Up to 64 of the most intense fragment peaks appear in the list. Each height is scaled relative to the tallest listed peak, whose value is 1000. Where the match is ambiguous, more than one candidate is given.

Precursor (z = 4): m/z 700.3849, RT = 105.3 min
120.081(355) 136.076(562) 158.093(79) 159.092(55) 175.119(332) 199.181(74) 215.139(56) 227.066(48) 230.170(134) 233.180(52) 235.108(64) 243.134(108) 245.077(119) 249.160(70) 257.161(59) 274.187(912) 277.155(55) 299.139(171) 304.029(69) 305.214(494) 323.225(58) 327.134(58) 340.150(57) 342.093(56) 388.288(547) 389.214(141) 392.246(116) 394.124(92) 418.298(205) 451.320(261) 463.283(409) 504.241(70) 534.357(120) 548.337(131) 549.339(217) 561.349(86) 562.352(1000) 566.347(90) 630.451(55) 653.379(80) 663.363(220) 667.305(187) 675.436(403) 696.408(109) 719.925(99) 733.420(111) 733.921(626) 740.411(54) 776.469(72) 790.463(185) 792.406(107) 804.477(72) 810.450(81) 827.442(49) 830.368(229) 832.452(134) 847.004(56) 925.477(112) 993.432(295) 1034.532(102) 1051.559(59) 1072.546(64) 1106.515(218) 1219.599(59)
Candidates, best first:
- [+304.2071]-SAVLEDDK[+304.2071]LLLYYYDDVR, 99%
Modified residues: a TMTpro tag on the N-terminus and a TMTpro tag on K8 | Theoretical neutral mass: 2797.5035 Da | Explained intensity: 70% | Backbone bonds with an ion: 16 of 17
Labelled peaks:
120.081(355) [?] 136.076(562) [immonium Y] 158.093(79) [y1-NH3] 159.092(55) [?] 175.119(332) [y1] 199.181(74) [?] 215.139(56) [int LE-CO] 227.066(48) [int ED-H2O] 230.170(134) [?] 233.180(52) [?] 235.108(64) [?] 243.134(108) [int LE] 245.077(119) [int ED] 249.160(70) [int LY-CO] 257.161(59) [y2-NH3] 274.187(912) [y2] 277.155(55) [int LY] 299.139(171) [int YY-CO] 304.029(69) [?] 305.214(494) [intact tag] 323.225(58) [?] 327.134(58) [int YY] 340.150(57) [?] 342.093(56) [?] 388.288(547) [?] 389.214(141) [y3] 392.246(116) [b1] 394.124(92) [int YDD] 418.298(205) [?] 451.320(261) [?] 463.283(409) [b2] 504.241(70) [y4] 534.357(120) [a3] 548.337(131) [int DK[+304.2071]] 549.339(217) [?] 561.349(86) [?] 562.352(1000) [b3] 566.347(90) [?] 630.451(55) [?] 653.379(80) [?] 663.363(220) [int DDK[+304.2071]] 667.305(187) [y5] 675.436(403) [b4] 696.408(109) [?] 719.925(99) [?] 733.420(111) [?] 733.921(626) [b8++] 740.411(54) [?] 776.469(72) [?] 790.463(185) [b9++] 792.406(107) [int EDDK[+304.2071]] 804.477(72) [b5] 810.450(81) [?] 827.442(49) [?] 830.368(229) [y6] 832.452(134) [?] 847.004(56) [b10++] 925.477(112) [?] 993.432(295) [y7] 1034.532(102) [b7] 1051.559(59) [?] 1072.546(64) [?] 1106.515(218) [y8] 1219.599(59) [y9]

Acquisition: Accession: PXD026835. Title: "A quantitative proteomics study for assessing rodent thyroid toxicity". organism=Rattus norvegicus. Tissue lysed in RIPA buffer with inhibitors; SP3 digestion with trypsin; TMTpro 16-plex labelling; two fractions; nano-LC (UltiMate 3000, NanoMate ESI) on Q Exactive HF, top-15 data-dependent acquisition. Recorded for this sample: strain: Wistar (RjHan:WI), male; material: liver; fraction: 2. Proteins were subjected to digestion with trypsin. MS/MS on Q Exactive HF, fragmentation by HCD.